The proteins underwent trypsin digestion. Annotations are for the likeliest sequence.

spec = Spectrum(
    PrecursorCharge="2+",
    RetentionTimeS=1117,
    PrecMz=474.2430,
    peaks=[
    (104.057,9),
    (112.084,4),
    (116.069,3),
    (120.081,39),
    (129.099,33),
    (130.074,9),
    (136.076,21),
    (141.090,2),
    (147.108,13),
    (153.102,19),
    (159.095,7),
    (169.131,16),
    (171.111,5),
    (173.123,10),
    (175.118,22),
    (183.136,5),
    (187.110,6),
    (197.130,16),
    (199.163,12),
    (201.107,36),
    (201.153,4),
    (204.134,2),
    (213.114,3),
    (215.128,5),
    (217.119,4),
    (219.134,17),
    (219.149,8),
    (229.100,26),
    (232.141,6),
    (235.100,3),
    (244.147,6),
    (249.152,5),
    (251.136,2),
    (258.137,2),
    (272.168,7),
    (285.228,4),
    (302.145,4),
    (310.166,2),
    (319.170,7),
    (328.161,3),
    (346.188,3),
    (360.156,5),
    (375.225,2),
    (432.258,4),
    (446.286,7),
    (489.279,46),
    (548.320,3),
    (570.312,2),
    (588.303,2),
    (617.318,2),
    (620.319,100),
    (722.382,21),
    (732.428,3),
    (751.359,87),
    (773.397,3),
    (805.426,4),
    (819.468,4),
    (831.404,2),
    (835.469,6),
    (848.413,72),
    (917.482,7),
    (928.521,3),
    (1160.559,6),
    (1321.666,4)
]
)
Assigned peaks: {"169.13": "a_2", "175.12": "y_1", "197.13": "b_2", "201.11": "int(PM-CO)", "229.10": "int(PM)", "232.14": "y_2", "302.15": "y_3-NH3", "319.17": "y_3", "432.26": "y_4", "489.28": "y_5", "620.32": "y_6", "751.36": "y_7", "848.41": "y_8"}
Possible identities:
* VPMMGISGR	0.99
Modified residues: none
Precursor mass error: -1.5 ppm
Intensity explained: 55%
Neutral mass: 946.471 Da
Residues the ladder does not order: none